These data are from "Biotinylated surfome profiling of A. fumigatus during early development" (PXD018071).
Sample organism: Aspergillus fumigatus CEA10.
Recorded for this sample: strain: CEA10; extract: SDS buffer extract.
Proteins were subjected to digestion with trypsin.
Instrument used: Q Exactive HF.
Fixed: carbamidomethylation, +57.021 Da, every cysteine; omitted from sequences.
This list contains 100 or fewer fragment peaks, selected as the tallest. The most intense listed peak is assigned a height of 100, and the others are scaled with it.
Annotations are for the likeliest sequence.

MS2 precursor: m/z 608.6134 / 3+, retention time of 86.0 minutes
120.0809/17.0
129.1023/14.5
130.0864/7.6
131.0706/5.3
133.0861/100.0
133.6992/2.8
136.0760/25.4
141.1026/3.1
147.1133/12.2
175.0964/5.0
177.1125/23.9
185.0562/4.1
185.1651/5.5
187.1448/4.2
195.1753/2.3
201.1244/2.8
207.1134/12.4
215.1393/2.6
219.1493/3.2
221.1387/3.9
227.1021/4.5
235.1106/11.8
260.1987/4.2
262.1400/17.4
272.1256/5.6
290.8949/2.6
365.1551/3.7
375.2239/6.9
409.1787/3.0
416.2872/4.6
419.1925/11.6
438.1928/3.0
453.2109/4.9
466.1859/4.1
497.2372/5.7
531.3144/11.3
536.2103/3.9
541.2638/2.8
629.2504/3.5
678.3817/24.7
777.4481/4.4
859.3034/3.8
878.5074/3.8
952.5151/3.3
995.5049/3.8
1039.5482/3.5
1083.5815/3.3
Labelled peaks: 120.08: F immonium, 129.10: y1-H2O, 130.09: y1-NH3, 136.08: Y immonium, 147.11: y1, 260.20: y2, 416.29: y3, 419.19: int(FDK[Formyl]), 466.19: int(PHAC), 531.31: y4, 536.21: b5, 629.25: int(PHACY), 678.38: y5, 777.45: y6, 859.30: b7, 878.51: y7
Leading candidate: DDPHACYSTVFDK[Formyl]LK
Confidence in the match: probable, 90%
Lower-ranked matches: -
Calculated mass: 1822.8196 Da
Precursor mass error: -0.7 ppm
Matched intensity: 37%
Bonds covered: 9 of 14
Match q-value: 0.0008
Protein match: Albumin (ALB, P02769)
Protein positions: 387-401
Taxon: Bos taurus
Measured neutral mass: 1822.818 Da
Order not fixed by the main ion series: D1-A5, C6-Y7